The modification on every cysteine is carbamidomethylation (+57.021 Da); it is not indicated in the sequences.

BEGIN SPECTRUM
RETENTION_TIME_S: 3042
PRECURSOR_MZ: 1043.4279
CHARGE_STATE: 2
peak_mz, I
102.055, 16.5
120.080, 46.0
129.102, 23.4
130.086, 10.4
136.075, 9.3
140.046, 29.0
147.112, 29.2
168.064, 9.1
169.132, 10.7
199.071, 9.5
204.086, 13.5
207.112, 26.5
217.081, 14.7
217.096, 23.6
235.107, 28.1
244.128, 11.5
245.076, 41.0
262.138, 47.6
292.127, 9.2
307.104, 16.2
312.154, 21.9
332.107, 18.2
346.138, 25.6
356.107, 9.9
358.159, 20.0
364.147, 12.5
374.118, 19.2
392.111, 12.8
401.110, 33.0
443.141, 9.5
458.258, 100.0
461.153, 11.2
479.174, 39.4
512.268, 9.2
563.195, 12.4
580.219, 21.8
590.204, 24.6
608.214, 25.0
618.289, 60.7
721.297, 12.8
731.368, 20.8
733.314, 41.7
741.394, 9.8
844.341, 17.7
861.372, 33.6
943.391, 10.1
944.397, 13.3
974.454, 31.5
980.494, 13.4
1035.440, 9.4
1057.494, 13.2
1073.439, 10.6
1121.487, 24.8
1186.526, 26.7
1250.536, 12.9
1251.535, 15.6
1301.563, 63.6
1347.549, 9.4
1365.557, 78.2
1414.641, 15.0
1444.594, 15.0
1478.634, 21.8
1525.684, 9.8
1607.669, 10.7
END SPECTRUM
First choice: FSEDEIDEM[Oxidation]LQDCPVDK
Reliability: 90%
Lower-ranked matches: none found
Modified residues: oxidation on M9
Monoisotopic mass: 2084.8555 Da
Matched intensity: 80%
Backbone bonds with an ion: 14 of 16
Residues the ladder does not order: F1-S2, P14-V15
Ion assignments:
147.11 y1
262.14 y2
458.26 y4
618.29 y5
733.31 y6
861.37 y7
974.45 y8
1121.49 y9
1250.54 y10
1365.56 y11
1478.63 y12
1607.67 y13
235.11 b2
364.15 b3
479.17 b4
608.21 b5
721.30 b6
129.10 y1-18
130.09 y1-17
244.13 y2-18
844.34 y7-17
1057.49 y9-64
1186.53 y10-64
1301.56 y11-64
1347.55 y11-18
1414.64 y12-64
217.10 b2-18
346.14 b3-18
590.20 b5-18
207.11 a2
580.22 a5
199.07 int(SE-18)
217.08 int(SE)
245.08 int(ED)
312.15 int(PVD)
332.11 int(SED)
356.11 int(EDE-18)
358.16 int(DEI)
374.12 int(EDE)
392.11 int(DEM[Oxidation])
102.06 imm E
120.08 imm F
1251.54 y10 iso1

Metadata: This sample is of Actinia fragacea origin. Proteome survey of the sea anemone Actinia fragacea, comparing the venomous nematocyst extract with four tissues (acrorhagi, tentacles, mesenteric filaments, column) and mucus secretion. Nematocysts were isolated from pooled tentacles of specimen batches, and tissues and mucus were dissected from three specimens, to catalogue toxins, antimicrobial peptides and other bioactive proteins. Sample details: extract: SDT buffer protein extract, trypsin digest. Protein cleavage by trypsin. For these measurements the instrument was Q Exactive HF.